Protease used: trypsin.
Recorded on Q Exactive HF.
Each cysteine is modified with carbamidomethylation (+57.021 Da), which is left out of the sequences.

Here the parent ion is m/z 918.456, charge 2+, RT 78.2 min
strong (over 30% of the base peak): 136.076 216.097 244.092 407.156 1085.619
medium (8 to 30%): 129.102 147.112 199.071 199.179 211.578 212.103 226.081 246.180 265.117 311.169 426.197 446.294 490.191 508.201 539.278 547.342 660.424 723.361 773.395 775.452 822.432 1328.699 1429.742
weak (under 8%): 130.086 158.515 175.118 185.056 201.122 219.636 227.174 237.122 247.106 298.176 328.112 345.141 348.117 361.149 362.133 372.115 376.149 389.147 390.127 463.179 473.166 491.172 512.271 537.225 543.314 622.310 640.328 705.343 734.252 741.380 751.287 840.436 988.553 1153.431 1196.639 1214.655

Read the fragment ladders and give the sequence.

In neutral form, the 2+ precursor at m/z 918.456 has a mass of 1834.897 Da.

Starting from water plus a proton (19.018), the y series reads from the C-terminus:
y1 147.112: +128.094 = K
y2 246.180: +99.068 = V
y4 446.294: +200.114 = a gap consistent with L/I + S, or T + V
y5 547.342: +101.048 = T
y6 660.424: +113.082 = L/I
y7 775.452: +115.028 = D
y9 988.553: +213.101 = a gap consistent with N + V
y10 1085.619: +97.066 = P
y11 1214.655: +129.036 = E
y12 1328.699: +114.044 = N
y13 1429.742: +101.043 = T
From the end of the y ladder to the whole peptide (MH+): 406.16 = an open gap

b ions in order from the N-terminus, measured from a proton (1.007):
b2 244.092: +243.085 = a gap consistent with D + Q, or E + N, or G + W
b3 407.156: +163.064 = Y
b4 508.201: +101.045 = T
b6 751.287: +243.086 = a gap consistent with D + Q, or E + N, or G + W

From these steps alone: <243.085>YTNEP<213.101>DLT<200.114>VK. L = Leu or Ile.

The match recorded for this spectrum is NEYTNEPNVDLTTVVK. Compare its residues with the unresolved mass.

The gap of 243.085 is NE, calculated 243.086.
The gap of 213.101 is NV, calculated 213.111.
The gap of 200.114 is TV, calculated 200.116.
The peptide's calculated mass is 1834.895 Da.

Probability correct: 99%
Peak annotations:
ion	m/z
y10	1085.62
b2	244.09
immonium Y	136.08
a2	216.10
b3	407.16
y7	775.45
b2-H2O	226.08
int. PNVD	426.20
y6	660.42
int. YT	265.12
y1	147.11
y5	547.34
int. PNV	311.17
y1-H2O	129.10
b4	508.20
y13	1429.74
y12	1328.70
y2	246.18
int. PNVDL	539.28
int. PN	212.10
y4	446.29
b4-H2O	490.19
y1-NH3	130.09
b6	751.29
int. PNVDLT	640.33
int. TV	201.12
b3-NH3	390.13
y11	1214.66
y10 2+	543.31
int. TNE	345.14
y11-H2O	1196.64
int. YT-H2O	247.11
int. YT-CO	237.12
b6-NH3	734.25
b4-NH3	491.17
y9	988.55
b3-H2O	389.15